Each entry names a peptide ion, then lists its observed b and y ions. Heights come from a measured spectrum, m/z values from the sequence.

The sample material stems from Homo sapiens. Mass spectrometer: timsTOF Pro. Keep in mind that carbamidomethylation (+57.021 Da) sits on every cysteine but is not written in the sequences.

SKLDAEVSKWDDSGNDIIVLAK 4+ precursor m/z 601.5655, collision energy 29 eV
322.666 372 b6^2+
331.234 233 y3
430.302 365 y4
444.245 139 b4
515.282 328 b5
543.386 999 y5
644.325 321 b6
656.471 525 y6
687.830 314 b12^2+
731.346 518 b13^2+
743.393 139 b7
771.497 241 y7
816.879 277 b15^2+
874.392 335 b16^2+
930.934 518 b17^2+
942.562 343 y9
958.520 73 b9
987.476 328 b18^2+
1144.621 80 y11
1259.648 328 y12

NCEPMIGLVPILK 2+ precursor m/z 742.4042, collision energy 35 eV
275.081 842 b2
404.123 241 b3
470.334 999 y4
569.402 108 y5
739.508 277 y7
1080.685 481 y10
1209.728 120 y11

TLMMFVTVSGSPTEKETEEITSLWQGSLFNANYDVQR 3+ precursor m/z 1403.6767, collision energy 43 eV
517.273 378 y4
680.336 257 y5
794.379 823 y6
865.416 283 y7
905.947 891 y15^2+
979.459 999 y8
999.987 675 y17^2+
1126.528 405 y9
1326.644 500 y11
1349.653 459 b24^2+
1383.665 486 y12
1413.682 122 b25^2+
1442.193 338 b26^2+
1511.724 122 y13
1542.251 324 b28^2+
1697.803 459 y14

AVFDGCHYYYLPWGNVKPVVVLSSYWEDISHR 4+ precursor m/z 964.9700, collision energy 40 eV
399.210 666 y3
471.725 919 y7^2+
512.294 493 y4
553.257 453 y8^2+
557.227 613 b9^2+
596.773 639 y9^2+
627.321 879 y5
638.758 759 b10^2+
640.289 373 y10^2+
695.300 533 b11^2+
756.363 533 y6
787.319 266 b7
893.960 306 y15^2+
942.443 493 y7
950.383 240 b8
958.007 373 y16^2+
971.933 613 b16^2+
1093.074 120 y19^2+
1105.506 280 y8
1113.446 586 b9
1183.575 533 b20^2+
1192.538 253 y9
1233.109 253 b21^2+
1276.509 386 b10
1279.570 546 y10
1291.182 706 y22^2+
1333.167 506 b23^2+
1372.713 999 y23^2+
1376.683 719 b24^2+
1389.593 666 b11
1392.654 386 y11
1458.215 266 b25^2+

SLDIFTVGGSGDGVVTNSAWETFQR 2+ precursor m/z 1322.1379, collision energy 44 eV
303.178 272 y2
551.294 681 y4
677.350 409 b6
866.416 136 y6
890.462 348 b9
1034.515 999 b11
1206.564 136 b13
1239.575 590 y10
1305.632 454 b14
1338.644 379 y11
1404.701 893 b15
1494.734 288 y13
1505.748 136 b16

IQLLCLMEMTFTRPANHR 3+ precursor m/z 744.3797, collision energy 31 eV
242.150 511 b2
355.234 685 b3
468.318 674 b4
594.311 593 y5
615.812 964 y10^2+
628.349 697 b5
680.333 465 y11^2+
741.433 801 b6
745.853 918 y12^2+
802.395 999 y13^2+
882.411 546 y14^2+
938.953 743 y15^2+
995.495 976 y16^2+
1059.524 105 y17^2+